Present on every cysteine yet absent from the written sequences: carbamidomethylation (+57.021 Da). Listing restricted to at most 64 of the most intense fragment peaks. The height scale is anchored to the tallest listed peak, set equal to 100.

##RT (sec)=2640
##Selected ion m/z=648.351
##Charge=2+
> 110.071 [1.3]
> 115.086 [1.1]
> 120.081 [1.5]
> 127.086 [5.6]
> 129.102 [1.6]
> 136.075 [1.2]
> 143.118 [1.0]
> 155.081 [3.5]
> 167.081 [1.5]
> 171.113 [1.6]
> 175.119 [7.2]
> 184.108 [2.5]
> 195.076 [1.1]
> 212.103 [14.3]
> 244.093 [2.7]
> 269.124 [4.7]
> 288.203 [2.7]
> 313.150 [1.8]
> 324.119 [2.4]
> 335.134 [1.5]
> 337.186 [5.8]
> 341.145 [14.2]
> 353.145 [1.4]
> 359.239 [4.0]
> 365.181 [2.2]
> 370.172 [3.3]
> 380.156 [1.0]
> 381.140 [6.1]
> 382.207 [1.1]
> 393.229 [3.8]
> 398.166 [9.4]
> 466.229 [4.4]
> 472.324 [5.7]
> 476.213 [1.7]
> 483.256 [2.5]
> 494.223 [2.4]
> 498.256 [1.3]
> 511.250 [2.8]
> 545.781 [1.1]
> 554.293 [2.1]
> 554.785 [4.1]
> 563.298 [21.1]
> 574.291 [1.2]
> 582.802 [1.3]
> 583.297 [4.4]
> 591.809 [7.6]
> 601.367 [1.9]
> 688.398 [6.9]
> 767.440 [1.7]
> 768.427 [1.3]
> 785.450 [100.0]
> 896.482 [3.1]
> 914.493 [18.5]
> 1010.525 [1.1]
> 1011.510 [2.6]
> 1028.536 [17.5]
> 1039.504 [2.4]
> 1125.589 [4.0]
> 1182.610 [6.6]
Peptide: IGPNEPSELAIR (confidence 99%)
PTMs: none
Chemical formula: C56H94N16O19
Monoisotopic mass: 1294.6881 Da
Share of listed intensity explained: 87%
Bonds covered: 11 of 11
Neutral mass: 1294.687 Da
Order not fixed by the main ion series: none
Ions assigned: y7 (785.450); y10^2 (563.298); y8 (914.493); y9 (1028.536); internal-PN (212.103); internal-PNE (341.145); internal-GPNE (398.166); y11^2 (591.809); y1 (175.119); y6 (688.398); y11 (1182.610); y4 (472.324); internal-GP-CO (127.086); internal-GPN (269.124); y11-NH3^2 (583.297); y10-NH3^2 (554.785); y3 (359.239); y10 (1125.589); y7^2 (393.229); internal-GP (155.081); y8-H2O (896.482); b5 (511.250); internal-NE (244.093); y2 (288.203); y9-NH3 (1011.510); a5 (483.256); internal-PN-CO (184.108); b5-NH3 (494.223); b4-NH3 (365.181); y10-H2O^2 (554.293); y5 (601.367); y7-H2O (767.440); b2 (171.113); y11-H2O^2 (582.802); y7-NH3 (768.427); internal-PSELA (498.256); y9-H2O (1010.525); b4 (382.207); a2 (143.118)

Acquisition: Recorded for this sample: organism: Brassica napus; material: rapeseed protein isolate; extract: alkaline extraction, acid precipitation, soluble at pH 7.2, ultrafiltration 3 kDa. Cleavage enzyme: trypsin. Acquisition: HCD on Orbitrap Exploris 480.